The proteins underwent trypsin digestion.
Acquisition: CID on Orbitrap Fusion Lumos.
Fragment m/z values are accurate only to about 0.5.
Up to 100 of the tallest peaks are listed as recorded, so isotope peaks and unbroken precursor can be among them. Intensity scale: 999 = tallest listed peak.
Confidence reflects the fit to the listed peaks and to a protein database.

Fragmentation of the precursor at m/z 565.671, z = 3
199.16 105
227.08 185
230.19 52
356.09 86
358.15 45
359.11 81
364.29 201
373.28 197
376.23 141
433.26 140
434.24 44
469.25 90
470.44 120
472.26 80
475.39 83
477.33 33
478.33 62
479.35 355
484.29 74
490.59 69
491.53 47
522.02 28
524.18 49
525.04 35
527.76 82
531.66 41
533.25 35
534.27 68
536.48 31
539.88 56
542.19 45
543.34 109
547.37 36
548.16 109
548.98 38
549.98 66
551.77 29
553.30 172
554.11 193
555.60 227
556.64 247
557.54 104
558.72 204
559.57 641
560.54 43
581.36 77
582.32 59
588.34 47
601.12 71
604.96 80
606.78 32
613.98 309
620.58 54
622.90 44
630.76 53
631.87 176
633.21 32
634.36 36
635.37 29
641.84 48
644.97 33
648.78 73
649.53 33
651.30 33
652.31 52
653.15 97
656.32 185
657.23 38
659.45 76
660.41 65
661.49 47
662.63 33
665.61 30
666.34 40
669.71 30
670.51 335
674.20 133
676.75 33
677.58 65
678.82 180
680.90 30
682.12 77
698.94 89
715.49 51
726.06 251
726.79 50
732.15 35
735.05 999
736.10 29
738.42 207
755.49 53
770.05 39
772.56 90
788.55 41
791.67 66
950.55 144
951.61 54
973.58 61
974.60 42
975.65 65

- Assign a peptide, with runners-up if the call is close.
  1. ILELLRPDPNTGK[TMT6plex] - 0.99

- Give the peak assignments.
  199.16,a2
227.08,b2
356.09,b3
373.28,y5++
376.23,y1
433.26,y2
434.24,y2 isotope
469.25,b4
479.35,y7++
534.27,y3
559.57,parent-H2O+++
613.98,y9++
631.87,b11++
670.51,y10++
726.06,y11-H2O++
735.05,y11++
738.42,b6
950.55,b8
951.61,b8 isotope